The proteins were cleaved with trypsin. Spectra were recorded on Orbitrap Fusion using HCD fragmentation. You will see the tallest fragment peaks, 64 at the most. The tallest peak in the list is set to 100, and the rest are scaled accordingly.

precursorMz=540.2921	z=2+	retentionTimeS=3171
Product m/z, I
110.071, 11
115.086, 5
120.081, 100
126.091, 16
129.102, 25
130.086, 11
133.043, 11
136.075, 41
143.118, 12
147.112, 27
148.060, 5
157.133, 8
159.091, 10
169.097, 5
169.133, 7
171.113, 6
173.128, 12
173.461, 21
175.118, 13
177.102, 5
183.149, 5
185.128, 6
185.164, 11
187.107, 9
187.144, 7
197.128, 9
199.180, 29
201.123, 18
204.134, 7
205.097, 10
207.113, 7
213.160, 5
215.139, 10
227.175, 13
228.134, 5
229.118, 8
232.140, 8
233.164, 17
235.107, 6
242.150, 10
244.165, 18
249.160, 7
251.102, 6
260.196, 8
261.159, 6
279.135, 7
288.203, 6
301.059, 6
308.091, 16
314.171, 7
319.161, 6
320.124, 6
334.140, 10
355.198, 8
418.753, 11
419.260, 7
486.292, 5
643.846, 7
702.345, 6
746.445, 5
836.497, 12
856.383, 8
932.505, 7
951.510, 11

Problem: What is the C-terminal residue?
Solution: The residue is lysine (K).

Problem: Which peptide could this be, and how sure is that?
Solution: FGEFLIEPK, 99%

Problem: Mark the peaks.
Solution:
* 120.081 = immonium F
* 129.102 = y1-H2O
* 130.086 = y1-NH3
* 147.112 = y1
* 177.102 = a2
* 205.097 = b2
* 244.165 = y2
* 334.140 = b3
* 355.198 = y3-H2O
* 486.292 = y4
* 746.445 = y6
* 932.505 = y8

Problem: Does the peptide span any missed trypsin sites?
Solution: None were missed.